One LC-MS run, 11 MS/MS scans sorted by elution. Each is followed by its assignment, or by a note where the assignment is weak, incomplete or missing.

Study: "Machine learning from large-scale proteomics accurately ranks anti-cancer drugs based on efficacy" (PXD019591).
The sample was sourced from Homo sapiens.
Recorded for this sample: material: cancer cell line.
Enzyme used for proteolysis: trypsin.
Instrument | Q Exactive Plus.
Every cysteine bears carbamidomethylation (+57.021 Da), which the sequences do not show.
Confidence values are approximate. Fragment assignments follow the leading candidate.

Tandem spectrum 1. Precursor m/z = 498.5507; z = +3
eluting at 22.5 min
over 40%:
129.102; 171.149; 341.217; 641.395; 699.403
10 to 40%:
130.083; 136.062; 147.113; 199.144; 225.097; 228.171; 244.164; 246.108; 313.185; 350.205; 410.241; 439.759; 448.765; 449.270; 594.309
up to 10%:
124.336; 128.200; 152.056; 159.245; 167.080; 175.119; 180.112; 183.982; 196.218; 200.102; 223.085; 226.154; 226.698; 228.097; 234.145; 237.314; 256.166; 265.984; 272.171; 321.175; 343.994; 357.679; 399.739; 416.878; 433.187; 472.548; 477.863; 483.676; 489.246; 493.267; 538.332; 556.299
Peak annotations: nothing assigned
Putative peptide: no confident match

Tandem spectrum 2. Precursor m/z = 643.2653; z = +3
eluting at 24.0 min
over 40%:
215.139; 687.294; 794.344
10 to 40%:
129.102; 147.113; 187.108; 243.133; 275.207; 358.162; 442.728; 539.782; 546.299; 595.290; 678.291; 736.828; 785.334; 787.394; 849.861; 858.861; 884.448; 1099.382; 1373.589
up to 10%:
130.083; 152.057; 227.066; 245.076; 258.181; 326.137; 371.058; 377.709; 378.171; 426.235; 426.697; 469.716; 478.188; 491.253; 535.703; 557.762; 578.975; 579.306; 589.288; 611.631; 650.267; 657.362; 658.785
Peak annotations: nothing assigned
Putative peptide: no reliable match

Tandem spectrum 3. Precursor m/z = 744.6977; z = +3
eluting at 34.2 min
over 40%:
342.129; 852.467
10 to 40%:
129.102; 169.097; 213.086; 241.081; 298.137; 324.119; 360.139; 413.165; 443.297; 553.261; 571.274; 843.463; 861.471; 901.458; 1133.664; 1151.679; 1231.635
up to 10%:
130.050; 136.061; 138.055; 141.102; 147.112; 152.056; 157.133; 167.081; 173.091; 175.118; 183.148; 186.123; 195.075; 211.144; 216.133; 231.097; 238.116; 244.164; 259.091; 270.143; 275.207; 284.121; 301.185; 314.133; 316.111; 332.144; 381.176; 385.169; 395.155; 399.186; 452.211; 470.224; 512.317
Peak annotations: y1 147.112; y2 275.207; y4 443.297; y11 1231.635; y17^2+ 901.458; b1 130.050; b2 259.091; b3 360.139; y1-H2O 129.102; y5-H3PO4 512.317; y11-H3PO4 1133.664; y17-H3PO4^2+ 852.467; b2-H2O 241.081; b3-H2O 342.129; b4-H2O 413.165; a2 231.097; a3 332.144; internal AP-CO 141.102; internal AP 169.097; internal TA 173.091; internal TAP 270.143; internal PAE 298.137; internal ETAP 399.186; internal PAETA 470.224; internal PAETAT 571.274
Putative peptide: (+42.01)-SETAPAETATPAPVEKS(+79.97)PAKK 90%
Calculated mass: 2231.0723 Da; Bond coverage: 8 of 20

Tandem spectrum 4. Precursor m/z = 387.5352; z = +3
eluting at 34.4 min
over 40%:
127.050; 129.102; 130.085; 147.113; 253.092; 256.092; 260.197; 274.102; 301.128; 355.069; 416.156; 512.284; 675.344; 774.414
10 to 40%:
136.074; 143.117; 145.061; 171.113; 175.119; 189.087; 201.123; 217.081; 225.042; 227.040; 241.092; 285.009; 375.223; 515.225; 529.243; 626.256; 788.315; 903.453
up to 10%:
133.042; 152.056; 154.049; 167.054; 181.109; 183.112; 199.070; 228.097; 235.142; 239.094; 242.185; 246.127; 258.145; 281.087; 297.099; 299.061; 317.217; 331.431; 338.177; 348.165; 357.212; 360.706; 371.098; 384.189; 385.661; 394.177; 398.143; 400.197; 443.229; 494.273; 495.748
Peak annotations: y1 147.113; y5 675.344; y5^2+ 338.177; y7 903.453; y8^2+ 495.748; b2 171.113; b3 258.145; b8^2+ 443.229; y1-H2O 129.102; y1-NH3 130.085; a2 143.117
Putative peptide: VASDLDRQEK 60%

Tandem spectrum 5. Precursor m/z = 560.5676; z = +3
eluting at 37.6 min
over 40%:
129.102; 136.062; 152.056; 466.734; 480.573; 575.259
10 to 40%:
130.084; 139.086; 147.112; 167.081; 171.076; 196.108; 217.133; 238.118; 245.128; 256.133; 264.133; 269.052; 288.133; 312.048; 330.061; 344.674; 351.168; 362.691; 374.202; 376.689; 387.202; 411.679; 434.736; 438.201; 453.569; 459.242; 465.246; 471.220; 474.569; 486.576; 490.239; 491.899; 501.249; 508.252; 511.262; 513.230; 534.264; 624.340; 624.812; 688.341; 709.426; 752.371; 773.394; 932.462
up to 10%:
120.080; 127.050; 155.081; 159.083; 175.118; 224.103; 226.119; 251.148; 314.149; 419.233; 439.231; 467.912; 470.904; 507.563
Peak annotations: y1 147.112; y3 351.168; y4 438.201; y5 575.259; y5^2+ 288.133; y6 688.341; y6^2+ 344.674; y8 932.462; y8^2+ 466.734; y12^3+ 471.220; b2 269.052; y1-H2O 129.102; y1-NH3 130.084; y4-CH4SO 374.202; y5-CH4SO 511.262; y5-CH4SO^2+ 256.133; y6-CH4SO 624.340; y8-CH4SO^2+ 434.736; y9-H3PO4^2+ 501.249; b2-H3PO4 171.076; imm. F 120.080
Putative peptide: TS(+79.97)PSKS(+79.97)PFLHSGM(+15.99)K 80%; T(+79.97)SPSKS(+79.97)PFLHSGM(+15.99)K 10%; TS(+79.97)PS(+79.97)KSPFLHSGM(+15.99)K 5%
Localization is not certain.

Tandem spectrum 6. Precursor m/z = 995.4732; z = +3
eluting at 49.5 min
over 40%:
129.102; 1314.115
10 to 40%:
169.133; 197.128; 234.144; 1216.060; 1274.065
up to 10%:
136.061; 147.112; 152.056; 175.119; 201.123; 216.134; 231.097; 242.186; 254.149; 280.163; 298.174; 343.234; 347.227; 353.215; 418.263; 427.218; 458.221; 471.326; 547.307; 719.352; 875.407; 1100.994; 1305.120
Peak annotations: y1 147.112; y2 234.144; y3 347.227; y4 418.263; y5 547.307; y7 719.352; y23^2+ 1274.065; b2 242.186; y1-H2O 129.102; y2-H2O 216.134; y4-NH3^2+ 201.123; y9-H3PO4 875.407; internal PVT-H2O 280.163; internal PVT 298.174; internal PVTE 427.218; internal TENL 458.221
Putative peptide: IKPVTENLVLSSHTGFCQSS(+79.97)GDEALSK 40%; IKPVTENLVLSSHTGFCQS(+79.97)SGDEALSK 35%
Localization is not certain.

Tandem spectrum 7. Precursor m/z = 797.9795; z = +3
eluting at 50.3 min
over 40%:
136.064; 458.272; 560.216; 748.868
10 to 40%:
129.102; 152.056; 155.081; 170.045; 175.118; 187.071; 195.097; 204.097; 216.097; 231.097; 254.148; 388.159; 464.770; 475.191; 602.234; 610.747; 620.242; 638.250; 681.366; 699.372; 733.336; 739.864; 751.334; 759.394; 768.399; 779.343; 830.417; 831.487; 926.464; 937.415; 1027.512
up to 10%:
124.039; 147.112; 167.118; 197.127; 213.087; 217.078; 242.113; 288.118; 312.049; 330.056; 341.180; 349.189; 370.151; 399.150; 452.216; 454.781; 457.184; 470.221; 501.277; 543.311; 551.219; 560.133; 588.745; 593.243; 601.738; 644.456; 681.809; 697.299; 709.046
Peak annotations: y2 204.097; b3 388.159; b4 475.191; b5 638.250; b6 751.334; y2-NH3 187.071; y3-NH3 288.118; y7-NH3 759.394; y8-NH3 830.417; b3-H2O 370.151; b4-H2O 457.184; b5-H2O 620.242; b6-H2O 733.336
Putative peptide: YSHSYLSDS(+79.97)DT(+79.97)EAKLTETNA 20%; YSHSYLS(+79.97)DS(+79.97)DTEAKLTETNA 20%; YSHSYLSDS(+79.97)DTEAKLT(+79.97)ETNA 15%; YSHSYLS(+79.97)DSDT(+79.97)EAKLTETNA 15%
Localization is not certain.

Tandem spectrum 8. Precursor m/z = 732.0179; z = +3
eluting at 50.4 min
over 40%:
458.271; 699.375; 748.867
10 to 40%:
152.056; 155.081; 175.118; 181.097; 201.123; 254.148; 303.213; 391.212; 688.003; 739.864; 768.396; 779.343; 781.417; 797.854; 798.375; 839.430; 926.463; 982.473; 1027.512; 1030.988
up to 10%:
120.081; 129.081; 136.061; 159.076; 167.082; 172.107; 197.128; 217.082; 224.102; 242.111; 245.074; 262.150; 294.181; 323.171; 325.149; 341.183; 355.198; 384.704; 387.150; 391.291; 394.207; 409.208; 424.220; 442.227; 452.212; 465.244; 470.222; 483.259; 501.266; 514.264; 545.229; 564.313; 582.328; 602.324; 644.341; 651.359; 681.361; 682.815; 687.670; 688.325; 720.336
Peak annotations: y1 175.118; y4 458.271; y6 602.324; y7 699.375; y16^2+ 797.854; b6 501.266; y2-NH3^2+ 129.081; y7-H2O 681.361; y7-H2O^2+ 341.183; y8-H3PO4 768.396; y8-H3PO4^2+ 384.704; y9-H3PO4 839.430; y10-H3PO4 926.463; y11-H3PO4 1027.512; y11-H3PO4^2+ 514.264; y16-H3PO4^2+ 748.867; b6-H2O 483.259; b7-H2O 582.328; a3 172.107; internal PG 155.081; internal AS 159.076; internal VP 197.128; internal SE 217.082; internal PGS-H2O 224.102; internal PGS 242.111; internal VPG 254.148; internal PGVSE 470.222
Putative peptide: GAASTLVPGVSETSAS(+79.97)PGSPSVR 90%
Calculated mass: 2193.0315 Da; Bond coverage: 6 of 22

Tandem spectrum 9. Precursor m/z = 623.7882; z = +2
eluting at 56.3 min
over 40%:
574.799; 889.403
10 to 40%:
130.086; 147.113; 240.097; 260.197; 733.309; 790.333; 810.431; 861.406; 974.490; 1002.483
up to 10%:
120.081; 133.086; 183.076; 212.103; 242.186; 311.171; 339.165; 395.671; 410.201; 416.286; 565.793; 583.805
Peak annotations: nothing assigned
Putative peptide: no reliable match

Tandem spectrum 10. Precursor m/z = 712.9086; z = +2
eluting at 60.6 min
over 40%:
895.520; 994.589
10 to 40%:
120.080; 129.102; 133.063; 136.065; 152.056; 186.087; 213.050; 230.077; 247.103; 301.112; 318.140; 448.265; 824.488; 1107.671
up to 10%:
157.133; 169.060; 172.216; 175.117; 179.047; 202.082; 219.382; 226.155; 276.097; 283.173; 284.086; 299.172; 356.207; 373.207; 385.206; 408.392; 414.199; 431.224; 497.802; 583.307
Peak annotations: nothing assigned
Putative peptide: not identified

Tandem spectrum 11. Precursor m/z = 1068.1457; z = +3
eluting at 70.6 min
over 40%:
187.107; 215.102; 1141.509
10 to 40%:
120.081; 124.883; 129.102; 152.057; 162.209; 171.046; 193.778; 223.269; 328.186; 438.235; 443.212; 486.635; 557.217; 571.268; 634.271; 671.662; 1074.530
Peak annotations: nothing assigned
Putative peptide: unknown